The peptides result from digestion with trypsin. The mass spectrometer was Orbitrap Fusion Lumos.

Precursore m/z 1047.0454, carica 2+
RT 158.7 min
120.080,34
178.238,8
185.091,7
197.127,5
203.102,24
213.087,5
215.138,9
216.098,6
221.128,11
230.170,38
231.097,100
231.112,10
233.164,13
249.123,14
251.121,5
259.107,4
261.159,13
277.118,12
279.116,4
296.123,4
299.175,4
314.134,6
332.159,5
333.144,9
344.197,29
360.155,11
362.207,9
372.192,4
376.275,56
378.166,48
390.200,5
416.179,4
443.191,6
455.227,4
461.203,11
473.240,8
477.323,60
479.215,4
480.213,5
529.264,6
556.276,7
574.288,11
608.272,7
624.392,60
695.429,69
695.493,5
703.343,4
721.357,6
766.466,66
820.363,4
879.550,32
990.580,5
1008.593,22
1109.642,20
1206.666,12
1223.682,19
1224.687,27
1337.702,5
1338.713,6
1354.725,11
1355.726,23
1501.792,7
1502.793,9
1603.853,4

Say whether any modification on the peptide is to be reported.
Yes, the peptide has a TMT 6/10/11-plex tag on K16.

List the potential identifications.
{"TEFLTFMNTELAAFTK[TMT6plex]": 0.99}

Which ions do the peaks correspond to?
imm F: 120.08
int(LT-H2O): 197.13
a2: 203.10
b2-H2O: 213.09
int(LT): 215.14
int(NT): 216.10
int(TF-CO): 221.13
whole tag: 230.17
b2: 231.10
int(TF-H2O): 231.11
int(FL-CO): 233.16
int(TF): 249.12
int(FM-CO): 251.12
int(EF-H2O): 259.11
int(FL): 261.16
int(EF): 277.12
int(FM): 279.12
int(FLT-H2O): 344.20
b3-H2O: 360.16
int(FLT): 362.21
int(EFL-H2O): 372.19
y1: 376.28
b3: 378.17
int(EFL): 390.20
b4-H2O: 473.24
y2: 477.32
b5-H2O: 574.29
y3: 624.39
y4: 695.43
b6-H2O: 721.36
y5: 766.47
y6: 879.55
y7-H2O: 990.58
y7: 1008.59
y8: 1109.64
y9-NH3: 1206.67
y9: 1223.68
y9 isotope: 1224.69
y10-NH3: 1337.70
y10-NH3 isotope: 1338.71
y10: 1354.73
y11: 1501.79
y11 isotope: 1502.79

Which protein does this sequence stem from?
Protein S100 (S100A11, A0ABI7ZF55), residues 37 to 52.

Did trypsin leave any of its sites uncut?
No, none.

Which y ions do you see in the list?
y1, y2, y3, y4, y5, y6, y7, y8, y9, y10 and y11.